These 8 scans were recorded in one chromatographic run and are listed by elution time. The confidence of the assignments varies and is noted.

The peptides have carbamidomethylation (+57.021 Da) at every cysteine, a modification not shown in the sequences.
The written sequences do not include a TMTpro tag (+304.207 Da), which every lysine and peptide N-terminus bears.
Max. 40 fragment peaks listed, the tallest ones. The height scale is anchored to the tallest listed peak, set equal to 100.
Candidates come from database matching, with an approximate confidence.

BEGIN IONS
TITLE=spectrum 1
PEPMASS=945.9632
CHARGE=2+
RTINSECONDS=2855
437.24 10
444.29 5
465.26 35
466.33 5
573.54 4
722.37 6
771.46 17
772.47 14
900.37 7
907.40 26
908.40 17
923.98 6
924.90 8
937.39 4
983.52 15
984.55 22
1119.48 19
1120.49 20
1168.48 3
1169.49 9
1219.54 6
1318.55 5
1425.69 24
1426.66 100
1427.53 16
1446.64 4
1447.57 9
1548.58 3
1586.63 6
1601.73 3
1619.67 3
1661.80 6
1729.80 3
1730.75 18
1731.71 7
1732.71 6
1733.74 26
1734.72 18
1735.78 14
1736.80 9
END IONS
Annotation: 444.29 = y4, 771.46 = y7, 983.52 = y9, 1169.49 = y11, 1426.66 = y13, 465.26 = b1, 722.37 = b3, 908.40 = b5, 1120.49 = b7, 1219.54 = b8, 1318.55 = b9, 1447.57 = b10, 1548.58 = b11, 1619.67 = b12, 1601.73 = b12-H2O, 437.24 = a1, 466.33 = b1 M+1, 1427.53 = y13 M+1
Top candidate: CPCGQ[Deamidated]PDVVETAPR - 0.60; alternatively CPCGQPDVVETAPR at M+1 - 0.30
Protein: Putative toxin to DivIC (KY5_3291c, A0A291Q9D8); Organism: Streptomyces formicae

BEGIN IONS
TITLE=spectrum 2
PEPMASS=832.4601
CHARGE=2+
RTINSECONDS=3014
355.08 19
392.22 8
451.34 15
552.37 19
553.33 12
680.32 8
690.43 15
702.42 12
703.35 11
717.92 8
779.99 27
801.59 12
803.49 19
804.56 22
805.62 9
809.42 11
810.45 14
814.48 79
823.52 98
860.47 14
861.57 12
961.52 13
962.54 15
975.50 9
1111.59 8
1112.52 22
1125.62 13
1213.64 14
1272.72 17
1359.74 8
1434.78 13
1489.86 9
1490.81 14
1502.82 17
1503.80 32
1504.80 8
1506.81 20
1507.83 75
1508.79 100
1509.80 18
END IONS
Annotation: 451.34 = y1, 552.37 = y2, 961.52 = y7, 392.22 = b1, 702.42 = b3, 1111.59 = b8, 803.49 = b4 or y5, 860.47 = y6 or b5
Top candidate: SFYTGGGHTK at M+1 - 0.99
PTMs: only the fixed ones; Calculated monoisotopic mass: 1661.9023 Da; Cleavages seen: 4 of 9; Protein: Cytochrome (KY5_6932, A0A291QJF7); Organism: Streptomyces formicae; Residues whose order the peaks leave open: F2-Y3, T4-H8

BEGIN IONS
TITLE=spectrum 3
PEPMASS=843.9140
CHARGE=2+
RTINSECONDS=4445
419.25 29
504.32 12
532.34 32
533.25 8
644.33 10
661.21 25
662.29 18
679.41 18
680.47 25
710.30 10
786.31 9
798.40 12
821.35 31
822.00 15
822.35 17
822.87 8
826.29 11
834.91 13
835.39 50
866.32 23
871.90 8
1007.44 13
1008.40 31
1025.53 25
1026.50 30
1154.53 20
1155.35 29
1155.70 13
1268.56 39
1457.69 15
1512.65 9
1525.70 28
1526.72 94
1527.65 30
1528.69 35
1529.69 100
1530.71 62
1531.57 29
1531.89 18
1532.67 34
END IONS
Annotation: 661.21 = y5, 821.35 = y6, 1007.44 = y7, 1154.53 = y8, 419.25 = b1, 532.34 = b2, 679.41 = b3, 1025.53 = b5, 644.33 = y5-NH3, 504.32 = a2, 835.39 = precursor-NH3(2+), 533.25 = b2 M+1
Top candidate: NLFWCPTCQR at M+1 - 0.95
PTMs: only the fixed ones; Calculated monoisotopic mass: 1684.8139 Da; Cleavages seen: 5 of 9; Protein: Endonuclease 8 1 (KY5_2755c, A0A291Q8H6); Organism: Streptomyces formicae; Residues whose order the peaks leave open: P6-R10

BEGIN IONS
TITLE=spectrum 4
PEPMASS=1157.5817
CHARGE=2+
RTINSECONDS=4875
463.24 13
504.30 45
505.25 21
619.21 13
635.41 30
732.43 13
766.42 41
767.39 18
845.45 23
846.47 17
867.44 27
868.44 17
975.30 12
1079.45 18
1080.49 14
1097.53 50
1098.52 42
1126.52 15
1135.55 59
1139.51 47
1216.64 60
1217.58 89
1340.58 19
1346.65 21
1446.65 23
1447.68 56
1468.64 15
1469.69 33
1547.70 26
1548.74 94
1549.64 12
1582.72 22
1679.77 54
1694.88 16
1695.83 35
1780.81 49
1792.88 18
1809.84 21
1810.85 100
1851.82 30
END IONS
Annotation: 504.30 = y4, 619.21 = y5, 732.43 = y6, 845.45 = y7, 1217.58 = y11, 1346.65 = y12, 1447.68 = y13, 1548.74 = y14, 1679.77 = y15, 1780.81 = y16, 1851.82 = y17, 463.24 = b2, 635.41 = b4, 766.42 = b5, 867.44 = b6, 1097.53 = b8, 1340.58 = b11, 1469.69 = b12, 1582.72 = b13, 1695.83 = b14, 1810.85 = b15, 1079.45 = b8-H2O, 1792.88 = b15-H2O, 1126.52 = a9, 767.39 = b5 M+1, 868.44 = b6 M+1, 1080.49 = b8-H2O M+1, 1098.52 = b8 M+1, 1549.64 = y14 M+1
Top candidate: GTATMTTEGGQ[Deamidated]ELIDELSR - 0.90
PTMs: deamidation on Q11; Calculated monoisotopic mass: 2313.1331 Da; Error: +6.8 ppm; Cleavages seen: 12 of 18; Protein: Putative oxidoreductase (KY5_3731c, A0A291QAM4); Organism: Streptomyces formicae; Residues whose order the peaks leave open: G1-T2, G9-Q11, E16-R19

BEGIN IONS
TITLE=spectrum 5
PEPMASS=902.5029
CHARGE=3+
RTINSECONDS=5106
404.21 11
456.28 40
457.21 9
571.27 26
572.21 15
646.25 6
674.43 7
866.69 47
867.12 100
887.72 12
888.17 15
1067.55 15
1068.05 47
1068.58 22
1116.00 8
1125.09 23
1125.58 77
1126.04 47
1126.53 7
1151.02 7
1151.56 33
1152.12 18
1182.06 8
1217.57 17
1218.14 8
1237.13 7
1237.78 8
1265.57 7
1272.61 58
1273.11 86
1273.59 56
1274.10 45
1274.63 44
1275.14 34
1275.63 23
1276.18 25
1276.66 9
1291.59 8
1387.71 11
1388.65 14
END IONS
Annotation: 456.28 = y4, 571.27 = y5, 1387.71 = y13, 1151.56 = y22(2+), 404.21 = b1, 674.43 = b4, 1068.05 = b18(2+), 1125.58 = b19(2+), 1182.06 = b20(2+), 1217.57 = b21(2+), 1265.57 = b22(2+), 1116.00 = y21(2+) or b19-H2O(2+), 457.21 = y4 M+1
Top candidate: VAAQLATTTRPFTGISVDDLAPR at M+1 - 0.98
PTMs: only the fixed ones; Calculated monoisotopic mass: 2703.4880 Da; Cleavages seen: 8 of 22; Protein: Desferrioxamine E biosynthesis protein DesA, Siderophore biosynthesis L-2,4-diaminobutyrate decarboxylase (KY5_2921, A0A291Q8B0); Organism: Streptomyces formicae; Residues whose order the peaks leave open: A2-Q4, L5-R10, P11-D18

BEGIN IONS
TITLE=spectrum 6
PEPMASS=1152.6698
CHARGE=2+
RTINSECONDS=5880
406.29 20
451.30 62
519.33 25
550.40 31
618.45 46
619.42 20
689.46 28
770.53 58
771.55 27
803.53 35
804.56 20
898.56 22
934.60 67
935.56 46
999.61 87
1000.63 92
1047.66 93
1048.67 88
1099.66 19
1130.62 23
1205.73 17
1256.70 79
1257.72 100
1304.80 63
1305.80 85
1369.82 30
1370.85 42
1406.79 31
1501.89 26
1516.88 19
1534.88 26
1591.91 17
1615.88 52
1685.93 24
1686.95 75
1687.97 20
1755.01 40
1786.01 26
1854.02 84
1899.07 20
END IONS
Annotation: 451.30 = y1, 550.40 = y2, 770.53 = y4, 1000.63 = y6, 1099.66 = y7, 1257.72 = y9, 1370.85 = y10, 1501.89 = y11, 1615.88 = y12, 1686.95 = y13, 1786.01 = y14, 1899.07 = y15, 406.29 = b1, 519.33 = b2, 618.45 = b3, 689.46 = b4, 803.53 = b5, 934.60 = b6, 1047.66 = b7, 1205.73 = b9, 1304.80 = b10, 1534.88 = b12, 1591.91 = b13, 1755.01 = b14, 1854.02 = b15, 1130.62 = b8-H2O, 1516.88 = b12-H2O, 619.42 = b3 M+1, 771.55 = y4 M+1, 804.56 = b5 M+1, 935.56 = b6 M+1, 1687.97 = y13 M+1
Top candidate: TLVANMITGVTQ[Deamidated]GYVK - 0.80; alternatively TLVAN[Deamidated]MITGVTQGYVK - 0.05
Protein: Large ribosomal subunit protein uL6 (rplF, A0A291QE32); Organism: Streptomyces formicae

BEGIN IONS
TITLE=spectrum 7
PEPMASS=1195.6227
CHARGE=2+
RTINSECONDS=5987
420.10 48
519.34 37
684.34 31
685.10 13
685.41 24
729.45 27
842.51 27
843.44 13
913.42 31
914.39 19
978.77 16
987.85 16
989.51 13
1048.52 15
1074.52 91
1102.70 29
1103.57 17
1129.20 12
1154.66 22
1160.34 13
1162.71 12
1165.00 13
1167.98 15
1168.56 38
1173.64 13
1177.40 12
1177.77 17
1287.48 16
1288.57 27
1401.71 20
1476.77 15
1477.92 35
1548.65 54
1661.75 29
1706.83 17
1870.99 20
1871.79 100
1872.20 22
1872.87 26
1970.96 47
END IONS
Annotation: 684.34 = y6, 914.39 = y8, 1288.57 = y12, 1401.71 = y13, 1548.65 = y14, 1661.75 = y15, 1871.79 = y17, 1970.96 = y18, 420.10 = b1, 519.34 = b2, 729.45 = b4, 842.51 = b5, 989.51 = b6, 1102.70 = b7, 1476.77 = b11, 1706.83 = b13, 843.44 = b5 M+1, 1103.57 = b7 M+1
Top candidate: DVPIIFLTGTDN[Deamidated]DAGYAFR - 0.85; alternatively DVPIIFLTGTDNDAGYAFR at M+1 - 0.05
PTMs: deamidation on N12; Calculated monoisotopic mass: 2389.2126 Da; Error: +7.6 ppm; Cleavages seen: 8 of 18; Protein: Putative two-component system response regulator (KY5_2676, A0A291Q8E7); Organism: Streptomyces formicae; Residues whose order the peaks leave open: P3-I4, T8-D11, N12-D13, A14-R19

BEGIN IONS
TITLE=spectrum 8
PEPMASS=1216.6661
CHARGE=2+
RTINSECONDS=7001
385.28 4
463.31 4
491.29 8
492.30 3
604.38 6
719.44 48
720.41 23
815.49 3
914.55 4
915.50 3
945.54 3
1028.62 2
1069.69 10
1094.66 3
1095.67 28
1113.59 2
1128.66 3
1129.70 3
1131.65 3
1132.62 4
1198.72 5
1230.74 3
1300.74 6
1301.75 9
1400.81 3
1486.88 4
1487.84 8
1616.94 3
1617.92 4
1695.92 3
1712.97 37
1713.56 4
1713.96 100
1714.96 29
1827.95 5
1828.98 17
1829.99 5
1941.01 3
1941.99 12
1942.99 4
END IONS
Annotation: 385.28 = y3, 815.49 = y7, 914.55 = y8, 1128.66 = y10, 1300.74 = y12, 1486.88 = y14, 1712.97 = y16, 1827.95 = y17, 1941.01 = y18, 491.29 = b1, 604.38 = b2, 719.44 = b3, 945.54 = b5, 1131.65 = b7, 1616.94 = b12, 1695.92 = y16-NH3, 1113.59 = b7-H2O, 463.31 = a1, 492.30 = b1 M+1, 720.41 = b3 M+1, 915.50 = y8 M+1, 1617.92 = b12 M+1
Top candidate: WIDPESVATTIVMALDLPR at M+1 - 0.99
PTMs: only the fixed ones; Calculated monoisotopic mass: 2430.3153 Da; Cleavages seen: 9 of 18; Protein: L-fuco-beta-pyranose dehydrogenase (KY5_5650, A0A291QGI6); Organism: Streptomyces formicae; Residues whose order the peaks leave open: P4-E5, S6-V7, A8-T9, T10-I11, M13-D16, L17-R19

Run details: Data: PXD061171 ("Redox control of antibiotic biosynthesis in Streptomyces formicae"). The analysed material came from Streptomyces formicae. Conditions of this sample: material: whole-cell biomass; medium: SFM agar; time: 5 days growth. The protease used was trypsin. Spectra were acquired by CID fragmentation; the instrument was Orbitrap Eclipse. The fragment scans are low resolution (about ±0.5 m/z).